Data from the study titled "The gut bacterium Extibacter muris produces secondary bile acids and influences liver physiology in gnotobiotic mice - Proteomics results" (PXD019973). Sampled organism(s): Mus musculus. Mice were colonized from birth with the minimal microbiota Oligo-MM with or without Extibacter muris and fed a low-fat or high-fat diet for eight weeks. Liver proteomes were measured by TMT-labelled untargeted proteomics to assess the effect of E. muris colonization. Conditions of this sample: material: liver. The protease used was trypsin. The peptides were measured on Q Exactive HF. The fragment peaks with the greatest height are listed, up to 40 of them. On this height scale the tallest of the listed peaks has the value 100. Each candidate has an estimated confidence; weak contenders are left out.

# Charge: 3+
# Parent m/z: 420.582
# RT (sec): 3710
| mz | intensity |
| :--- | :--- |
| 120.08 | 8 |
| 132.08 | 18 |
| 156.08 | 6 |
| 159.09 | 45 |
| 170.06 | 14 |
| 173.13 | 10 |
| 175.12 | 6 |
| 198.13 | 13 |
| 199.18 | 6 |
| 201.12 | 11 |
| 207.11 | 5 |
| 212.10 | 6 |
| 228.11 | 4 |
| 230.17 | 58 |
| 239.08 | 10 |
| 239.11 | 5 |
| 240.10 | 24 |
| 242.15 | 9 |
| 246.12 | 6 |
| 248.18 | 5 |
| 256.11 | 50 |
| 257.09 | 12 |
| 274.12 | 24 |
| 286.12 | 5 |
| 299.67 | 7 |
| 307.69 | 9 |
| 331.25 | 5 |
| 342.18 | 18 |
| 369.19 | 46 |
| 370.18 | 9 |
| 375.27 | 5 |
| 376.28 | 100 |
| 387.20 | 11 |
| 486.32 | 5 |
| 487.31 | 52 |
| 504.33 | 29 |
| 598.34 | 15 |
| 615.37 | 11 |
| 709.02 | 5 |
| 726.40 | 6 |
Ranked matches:
* WSLLQQQK(+229.16) (secure)
Modifications: a TMT 6/10/11-plex tag on K8
Elemental formula: C55[13C]4H95N14[15N]O15
Calculated mass: 1258.7237 Da
Matched intensity: 67%
Source protein: Keratin, type II cytoskeletal 8 (Krt8, P11679)
Location: 129-136
Protein's organism: Mus musculus
Stretches of unproven order: W1-S2, L4-Q6
Fragment matches: y(1) at 376.28 | tag ion at 230.17 | y(2)-17 at 487.31 | b(2)-18 at 256.11 | b(3)-18 at 369.19 | immonium W at 159.09 | y(2) at 504.33 | b(2) at 274.12 | y(3)-17 at 615.37 | int(SL) at 201.12 | b(3) at 387.20 | int(SL-28) at 173.13 | int(LQ) at 242.15 | a(2) at 246.12 | y(2)-18 at 486.32